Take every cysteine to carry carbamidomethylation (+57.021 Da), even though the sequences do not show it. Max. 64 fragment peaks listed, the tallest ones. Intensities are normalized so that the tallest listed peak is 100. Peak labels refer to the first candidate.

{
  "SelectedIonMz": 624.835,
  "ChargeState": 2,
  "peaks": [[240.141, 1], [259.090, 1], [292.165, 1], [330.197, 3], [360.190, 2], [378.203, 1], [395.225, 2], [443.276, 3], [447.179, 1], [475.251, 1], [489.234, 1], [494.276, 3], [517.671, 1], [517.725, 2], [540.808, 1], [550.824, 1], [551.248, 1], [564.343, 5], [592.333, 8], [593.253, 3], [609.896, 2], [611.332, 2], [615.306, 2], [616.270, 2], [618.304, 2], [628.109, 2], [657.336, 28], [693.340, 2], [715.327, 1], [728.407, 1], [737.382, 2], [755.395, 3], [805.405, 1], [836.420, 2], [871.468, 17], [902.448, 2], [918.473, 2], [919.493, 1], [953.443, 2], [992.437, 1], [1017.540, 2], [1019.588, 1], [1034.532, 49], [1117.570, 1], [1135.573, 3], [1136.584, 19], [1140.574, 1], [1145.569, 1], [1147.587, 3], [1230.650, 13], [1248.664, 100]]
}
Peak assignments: b3-H2O (360.190); b3 (378.203); y4 (494.276); a4 (564.343); b4 (592.333); y5 (657.336); b5-H2O (737.382); b5 (755.395); y6 (871.468); b6 (918.473); b7 (1017.540); y7 (1034.532); y8-H2O (1117.570); y8 (1135.573); p (1248.664)
Putative peptide: ITYK[hydroxyisobutyryl]YYVGR (prob. 90%)
Modifications: hydroxyisobutyrylation on K4
Formula: C60H89N13O16
Theoretical neutral mass: 1247.6550 Da
Share of listed intensity explained: 72%
Bond coverage: 7 of 8
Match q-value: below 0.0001
From protein: PCI domain-containing protein 2 (Pcid2, Q8BFV2)
Organism: Mus musculus
Observed mass: 1247.655 Da

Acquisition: Sample species: Mus musculus. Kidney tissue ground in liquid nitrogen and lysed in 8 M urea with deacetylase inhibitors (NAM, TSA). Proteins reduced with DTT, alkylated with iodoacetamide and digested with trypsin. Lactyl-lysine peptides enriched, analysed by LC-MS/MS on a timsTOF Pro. Sample conditions: material: kidney. Cleaved with trypsin. Instrument used: timsTOF Pro. The peak lists were processed by MaxQuant, which moves fragments of known charge to their 1+ m/z.